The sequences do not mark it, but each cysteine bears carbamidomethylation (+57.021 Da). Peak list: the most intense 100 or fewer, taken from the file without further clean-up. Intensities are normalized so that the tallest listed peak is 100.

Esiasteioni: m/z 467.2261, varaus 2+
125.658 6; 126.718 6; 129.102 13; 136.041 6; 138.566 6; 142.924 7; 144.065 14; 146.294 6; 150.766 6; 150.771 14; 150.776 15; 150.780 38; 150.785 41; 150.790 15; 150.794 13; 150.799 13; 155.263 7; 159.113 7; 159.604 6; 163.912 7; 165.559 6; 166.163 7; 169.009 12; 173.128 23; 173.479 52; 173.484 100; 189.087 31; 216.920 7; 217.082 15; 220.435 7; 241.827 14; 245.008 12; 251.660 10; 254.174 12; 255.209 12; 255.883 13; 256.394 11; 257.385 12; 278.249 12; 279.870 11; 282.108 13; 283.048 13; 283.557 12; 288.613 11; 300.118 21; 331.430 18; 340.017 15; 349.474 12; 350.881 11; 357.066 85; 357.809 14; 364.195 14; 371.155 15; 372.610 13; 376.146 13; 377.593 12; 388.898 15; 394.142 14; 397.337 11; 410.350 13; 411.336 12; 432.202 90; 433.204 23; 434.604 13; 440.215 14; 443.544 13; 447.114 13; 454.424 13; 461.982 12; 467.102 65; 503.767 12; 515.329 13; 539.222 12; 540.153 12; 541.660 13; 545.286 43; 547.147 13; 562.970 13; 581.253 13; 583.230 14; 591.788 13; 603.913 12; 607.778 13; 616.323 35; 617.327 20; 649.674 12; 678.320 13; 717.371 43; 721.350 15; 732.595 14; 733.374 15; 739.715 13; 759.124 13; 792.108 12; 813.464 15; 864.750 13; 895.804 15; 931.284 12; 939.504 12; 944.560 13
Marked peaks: 432.202 = y3, 717.371 = y6, 545.286 = y4, 616.323 = y5, 189.087 = a2, 433.204 = y3 isotope, 300.118 = b3-H2O, 617.327 = y5 isotope, 217.082 = b2, 371.155 = b4-H2O
Top candidate: DTTALPCR
Estimated confidence: firm, 99%
Formula: C37H64N12O14S; Theoretical neutral mass: 932.4386 Da; Precursor mass error: -1.0 ppm; Intensity explained: 19%; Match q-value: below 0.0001; Source protein: RING-type E3 ubiquitin transferase (CHLRE_03g173900v5, A8IE95); Taxon: Chlamydomonas reinhardtii; Residues the ladder does not order: D1-T2, P6-R8

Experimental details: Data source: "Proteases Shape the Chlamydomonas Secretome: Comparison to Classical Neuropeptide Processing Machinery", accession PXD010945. organism=Chlamydomonas reinhardtii. Recorded for this sample: material: soluble secretome of mating gametes; extract: SDS-PAGE gel slice, tryptic digest. Enzyme used for proteolysis: trypsin. Instrument: Orbitrap Fusion (fragmentation by HCD).